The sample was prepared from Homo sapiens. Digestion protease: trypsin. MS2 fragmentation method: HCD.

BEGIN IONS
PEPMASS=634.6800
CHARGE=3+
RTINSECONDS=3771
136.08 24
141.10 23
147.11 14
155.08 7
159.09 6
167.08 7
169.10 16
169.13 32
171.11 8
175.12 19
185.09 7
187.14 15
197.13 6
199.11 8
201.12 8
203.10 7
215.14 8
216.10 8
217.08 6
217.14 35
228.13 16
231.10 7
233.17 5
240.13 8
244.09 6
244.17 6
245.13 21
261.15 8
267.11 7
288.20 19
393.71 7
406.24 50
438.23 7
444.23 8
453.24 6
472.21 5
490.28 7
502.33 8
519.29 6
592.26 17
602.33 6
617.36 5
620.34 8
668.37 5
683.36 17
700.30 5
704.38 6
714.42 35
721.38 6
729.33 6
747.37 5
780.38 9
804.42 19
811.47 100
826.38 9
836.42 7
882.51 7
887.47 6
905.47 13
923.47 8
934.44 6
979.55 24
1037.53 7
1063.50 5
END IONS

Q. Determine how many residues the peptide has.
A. 20 residues.

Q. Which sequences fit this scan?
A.
* TPGPPGLTTTPAPPDKLGGK 0.99

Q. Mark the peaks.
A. int(PA-CO) at 141.10, y1 at 147.11, int(PG) at 155.08, int(PA) at 169.10, a2 at 171.11, int(TT-H2O) at 185.09, int(LT-CO) at 187.14, int(LT-H2O) at 197.13, b2 at 199.11, int(TT) at 203.10, int(LT) at 215.14, a3 at 228.13, y3 at 261.15, y8^2+ at 406.24, int(PPDK) at 438.23, y10^2+ at 490.28, y5 at 502.33, int(PGPPGL) at 519.29, b7-H2O at 602.33, y6 at 617.36, b7 at 620.34, y7 at 714.42, b8 at 721.38, b9-H2O at 804.42, y8 at 811.47, b10-H2O at 905.47, b10 at 923.47, y10 at 979.55

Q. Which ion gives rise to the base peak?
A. You are looking at y8 at m/z 811.47, which corresponds to the last 8 residues (PPDKLGGK), charge 1+.

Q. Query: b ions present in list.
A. b2, b7, b8 and b10.